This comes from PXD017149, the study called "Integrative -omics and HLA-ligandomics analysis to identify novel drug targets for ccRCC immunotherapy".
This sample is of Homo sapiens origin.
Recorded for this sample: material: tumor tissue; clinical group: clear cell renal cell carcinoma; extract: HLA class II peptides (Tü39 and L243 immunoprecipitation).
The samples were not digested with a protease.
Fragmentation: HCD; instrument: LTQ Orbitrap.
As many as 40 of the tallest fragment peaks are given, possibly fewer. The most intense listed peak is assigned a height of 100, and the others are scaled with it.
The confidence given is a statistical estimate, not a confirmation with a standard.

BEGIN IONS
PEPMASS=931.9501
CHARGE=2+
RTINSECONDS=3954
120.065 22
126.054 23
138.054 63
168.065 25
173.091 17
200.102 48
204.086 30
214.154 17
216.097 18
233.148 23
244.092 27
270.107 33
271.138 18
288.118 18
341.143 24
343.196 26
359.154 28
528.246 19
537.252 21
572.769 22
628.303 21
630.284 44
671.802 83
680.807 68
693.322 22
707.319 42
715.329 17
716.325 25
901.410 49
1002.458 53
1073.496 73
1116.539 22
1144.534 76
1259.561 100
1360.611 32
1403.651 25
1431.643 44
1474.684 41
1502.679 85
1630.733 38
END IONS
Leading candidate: NEDLRSWTAADTAAQIT
Match confidence: 0.99
Mods: none
Calculated monoisotopic mass: 1861.8806 Da
Error: +2.7 ppm
Share of listed intensity explained: 86%
Cleavages seen: 13 of 16
Observed mass: 1861.886 Da
Residues the ladder does not order: N1-E2, D3-R5
Annotation: y(1) = 120.07; int. TA = 173.09; int. AQ = 200.10; a(2) = 216.10; y(2) = 233.15; b(2) = 244.09; int. ADT-H2O = 270.11; int. AAQ = 271.14; int. ADT = 288.12; y(3)-H2O = 343.20; int. TAAD = 359.15; b(9)-H2O^2 = 528.25; b(9)^2 = 537.25; b(10)^2 = 572.77; b(5) = 628.30; b(11)^2 = 630.28; b(12)-H2O^2 = 671.80; b(12)^2 = 680.81; b(13)-H2O^2 = 707.32; b(6) = 715.33; b(13)^2 = 716.33; b(7) = 901.41; b(8) = 1002.46; b(9) = 1073.50; a(10) = 1116.54; b(10) = 1144.53; b(11) = 1259.56; b(12) = 1360.61; a(13) = 1403.65; b(13) = 1431.64; a(14) = 1474.68; b(14) = 1502.68; b(15) = 1630.73